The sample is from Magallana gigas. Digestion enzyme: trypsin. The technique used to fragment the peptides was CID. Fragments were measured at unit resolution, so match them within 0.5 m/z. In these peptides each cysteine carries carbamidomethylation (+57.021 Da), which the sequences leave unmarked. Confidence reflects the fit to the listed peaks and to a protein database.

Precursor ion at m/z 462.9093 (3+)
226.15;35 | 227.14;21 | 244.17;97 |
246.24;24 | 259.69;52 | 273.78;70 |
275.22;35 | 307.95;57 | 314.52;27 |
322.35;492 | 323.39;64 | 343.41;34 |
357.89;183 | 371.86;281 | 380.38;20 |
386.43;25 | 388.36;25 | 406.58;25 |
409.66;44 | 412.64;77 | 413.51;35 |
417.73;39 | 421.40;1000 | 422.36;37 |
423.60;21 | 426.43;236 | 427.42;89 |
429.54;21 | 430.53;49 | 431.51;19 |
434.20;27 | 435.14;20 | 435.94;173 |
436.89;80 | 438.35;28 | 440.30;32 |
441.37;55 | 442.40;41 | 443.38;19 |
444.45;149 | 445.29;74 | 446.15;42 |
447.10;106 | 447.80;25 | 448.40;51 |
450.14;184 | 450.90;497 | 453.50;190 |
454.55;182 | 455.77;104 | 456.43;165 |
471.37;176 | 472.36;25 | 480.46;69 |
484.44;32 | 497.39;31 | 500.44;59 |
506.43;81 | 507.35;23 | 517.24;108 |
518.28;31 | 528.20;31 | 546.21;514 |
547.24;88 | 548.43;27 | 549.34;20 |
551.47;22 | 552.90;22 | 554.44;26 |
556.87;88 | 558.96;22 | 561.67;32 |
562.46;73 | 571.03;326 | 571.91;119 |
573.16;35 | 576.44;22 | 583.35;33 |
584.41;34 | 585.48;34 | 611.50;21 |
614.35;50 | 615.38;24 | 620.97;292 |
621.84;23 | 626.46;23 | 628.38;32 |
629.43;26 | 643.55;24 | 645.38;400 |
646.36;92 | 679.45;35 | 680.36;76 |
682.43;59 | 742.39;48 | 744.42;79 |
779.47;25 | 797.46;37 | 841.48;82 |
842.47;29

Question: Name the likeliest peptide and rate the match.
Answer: HHGDVPVQELQK (99%)

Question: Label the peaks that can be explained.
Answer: y(4) at 517.24; y(5) at 645.38; y(6) at 744.42; y(7) at 841.48; y(7)++ at 421.40; b(4) at 447.10; b(5) at 546.21; b(6)++ at 322.35; b(7) at 742.39; b(8)++ at 435.94; b(11)++ at 620.97; b(7)++ or b(10)+++ at 371.86; y(10)++ or b(10)++ at 556.87; y(4) 13C at 518.28; b(5) 13C at 547.24; y(5) 13C at 646.36; y(7) 13C at 842.47

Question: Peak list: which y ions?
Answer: y4, y5, y6 and y7.